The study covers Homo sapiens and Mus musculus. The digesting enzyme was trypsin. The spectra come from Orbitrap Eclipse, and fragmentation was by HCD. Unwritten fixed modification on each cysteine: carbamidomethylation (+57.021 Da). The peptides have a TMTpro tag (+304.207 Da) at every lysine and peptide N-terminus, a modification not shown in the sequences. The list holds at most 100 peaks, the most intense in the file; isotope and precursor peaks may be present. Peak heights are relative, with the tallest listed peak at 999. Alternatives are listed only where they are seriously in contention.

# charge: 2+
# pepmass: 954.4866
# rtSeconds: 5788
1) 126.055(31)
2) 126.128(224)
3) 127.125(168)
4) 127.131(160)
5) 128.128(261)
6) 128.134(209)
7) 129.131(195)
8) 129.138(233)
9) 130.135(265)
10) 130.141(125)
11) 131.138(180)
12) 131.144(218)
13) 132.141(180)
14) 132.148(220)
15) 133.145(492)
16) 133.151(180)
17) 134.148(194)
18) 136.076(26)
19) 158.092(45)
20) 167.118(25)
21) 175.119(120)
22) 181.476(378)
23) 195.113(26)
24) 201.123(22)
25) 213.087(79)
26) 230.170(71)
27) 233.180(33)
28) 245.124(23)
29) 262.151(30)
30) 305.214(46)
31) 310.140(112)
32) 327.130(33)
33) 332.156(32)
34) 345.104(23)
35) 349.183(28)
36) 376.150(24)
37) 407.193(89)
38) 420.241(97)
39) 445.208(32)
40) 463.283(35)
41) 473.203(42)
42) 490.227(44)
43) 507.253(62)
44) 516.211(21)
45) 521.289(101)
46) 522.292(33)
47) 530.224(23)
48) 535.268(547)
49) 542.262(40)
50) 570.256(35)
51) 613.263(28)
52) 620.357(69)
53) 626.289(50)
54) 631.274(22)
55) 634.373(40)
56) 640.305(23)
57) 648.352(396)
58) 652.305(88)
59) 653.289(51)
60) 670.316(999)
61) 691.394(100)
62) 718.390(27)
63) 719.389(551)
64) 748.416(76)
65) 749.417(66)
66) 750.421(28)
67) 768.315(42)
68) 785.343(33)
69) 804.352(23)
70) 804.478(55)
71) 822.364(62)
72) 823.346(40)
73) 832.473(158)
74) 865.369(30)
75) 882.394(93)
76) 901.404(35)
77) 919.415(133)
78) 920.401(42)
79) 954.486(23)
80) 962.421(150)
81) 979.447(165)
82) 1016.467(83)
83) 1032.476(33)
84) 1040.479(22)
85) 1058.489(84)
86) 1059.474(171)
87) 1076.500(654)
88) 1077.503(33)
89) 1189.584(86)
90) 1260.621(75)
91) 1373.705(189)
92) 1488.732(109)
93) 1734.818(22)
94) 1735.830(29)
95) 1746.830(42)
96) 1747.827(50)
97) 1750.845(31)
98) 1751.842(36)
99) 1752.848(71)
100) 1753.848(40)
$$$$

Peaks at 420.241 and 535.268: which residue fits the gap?
Delta = 115.027; match: aspartate (D) (residue mass 115.027).

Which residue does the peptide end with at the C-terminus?
R, arginine.

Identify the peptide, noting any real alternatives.
DDLALPPPDYGTSSR
Estimated probability: 99%

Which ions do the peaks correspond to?
y(6) 670.316 | y(10) 1076.500 | b(4) 719.389 | b(2) 535.268 | reporter ion 133.145 | b(3) 648.352 | reporter ion 130.135 | reporter ion 128.128 | reporter ion 129.138 | reporter ion 126.128 | reporter ion 132.148 | reporter ion 131.144 | reporter ion 128.134 | reporter ion 129.131 | reporter ion 134.148 | y(13) 1373.705 | reporter ion 133.151 | reporter ion 132.141 | reporter ion 131.138 | y(10)-NH3 1059.474 | reporter ion 127.125 | y(9) 979.447 | reporter ion 127.131 | b(5) 832.473 | y(9)-NH3 962.421 | reporter ion 130.141 | y(1) 175.119 | int. PPD 310.140 | y(14) 1488.732 | a(4) 691.394 | b(1) 420.241 | y(8) 882.394 | int. PPPD 407.193 | y(6)-H2O 652.305 | y(11) 1189.584 | y(10)-H2O 1058.489 | int. PD 213.087 | y(12) 1260.621 | a(3) 620.357 | y(5) 507.253 | a(5) 804.478 | y(6)-NH3 653.289 | tag ion 305.214 | y(1)-NH3 158.092 | y(9)²⁺ 490.227 | y(7)-NH3 768.315 | int. PPDY 473.203 | int. PPPDY 570.256 | y(7) 785.343 | y(10) 13C 1077.503 | y(3)-NH3 332.156 | y(2) 262.151 | y(8)-NH3 865.369 | y(3) 349.183 | int. PP 195.113 | Imm-Y 136.076 | int. PP-CO 167.118 | int. PDY 376.150 | p²⁺ 954.486 | int. PPDYG 530.224 | y(2)-NH3 245.124 | int. PPDYGT 631.274

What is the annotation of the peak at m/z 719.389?
Ion b(4) is the peak at m/z 719.389: the first 4 residues (DDLA), charge 1+.

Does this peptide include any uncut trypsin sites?
None.